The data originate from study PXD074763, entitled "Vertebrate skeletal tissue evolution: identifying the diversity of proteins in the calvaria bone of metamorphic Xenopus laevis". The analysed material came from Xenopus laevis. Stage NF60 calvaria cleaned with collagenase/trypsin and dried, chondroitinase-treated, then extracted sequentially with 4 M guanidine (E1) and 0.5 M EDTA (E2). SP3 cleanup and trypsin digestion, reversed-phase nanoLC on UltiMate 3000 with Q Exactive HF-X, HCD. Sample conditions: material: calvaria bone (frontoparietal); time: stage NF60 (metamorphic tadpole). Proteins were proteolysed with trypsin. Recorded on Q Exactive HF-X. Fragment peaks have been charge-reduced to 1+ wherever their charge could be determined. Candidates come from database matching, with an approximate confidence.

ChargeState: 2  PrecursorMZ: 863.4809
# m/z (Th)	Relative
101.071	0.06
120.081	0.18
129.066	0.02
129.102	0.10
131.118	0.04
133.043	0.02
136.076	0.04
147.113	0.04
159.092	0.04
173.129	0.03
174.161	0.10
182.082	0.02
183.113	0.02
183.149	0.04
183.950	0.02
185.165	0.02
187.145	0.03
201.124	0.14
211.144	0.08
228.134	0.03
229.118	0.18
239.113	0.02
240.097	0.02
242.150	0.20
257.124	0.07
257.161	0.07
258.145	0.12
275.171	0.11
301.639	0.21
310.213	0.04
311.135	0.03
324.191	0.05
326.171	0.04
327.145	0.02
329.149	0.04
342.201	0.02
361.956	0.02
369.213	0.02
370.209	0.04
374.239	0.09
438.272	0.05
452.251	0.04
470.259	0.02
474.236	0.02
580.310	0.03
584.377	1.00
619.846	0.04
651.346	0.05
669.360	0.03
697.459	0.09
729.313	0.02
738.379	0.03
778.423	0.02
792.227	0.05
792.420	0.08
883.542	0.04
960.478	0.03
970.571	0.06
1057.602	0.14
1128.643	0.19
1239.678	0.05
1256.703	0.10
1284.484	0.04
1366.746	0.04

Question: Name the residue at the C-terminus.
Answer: That is lysine (K).

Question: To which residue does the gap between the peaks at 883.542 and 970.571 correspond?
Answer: The spacing comes out at 87.029. That corresponds to serine (S), residue mass 87.032.

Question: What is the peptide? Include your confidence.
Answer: EVLQQASSWIPLVQK, 99%

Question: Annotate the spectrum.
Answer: 101.071 imm(Q), 129.102 y1-H2O+, 147.113 y1+, 159.092 imm(W), 183.149 internal-IP-CO, 201.124 a2+, 211.144 internal-IP, 228.134 internal-VQ, 229.118 b2+, 242.150 internal-LQ, 257.124 internal-QQ, 257.161 y2-H2O+, 258.145 y2-NH3+, 275.171 y2+, 310.213 internal-PLV, 324.191 b3-H2O+, 342.201 b3+, 370.209 internal-LQQ, 374.239 y3+, 438.272 internal-PLVQ, 452.251 b4-H2O+, 470.259 b4+, 474.236 internal-SSWI, 580.310 b5-H2O+, 584.377 y5+, 619.846 y11-H2O++, 651.346 b6-H2O+, 669.360 b6+, 697.459 y6+, 738.379 b7-H2O+, 883.542 y7+, 970.571 y8+, 1057.602 y9+, 1128.643 y10+, 1239.678 y11-NH3+, 1256.703 y11+, 1366.746 y12-H2O+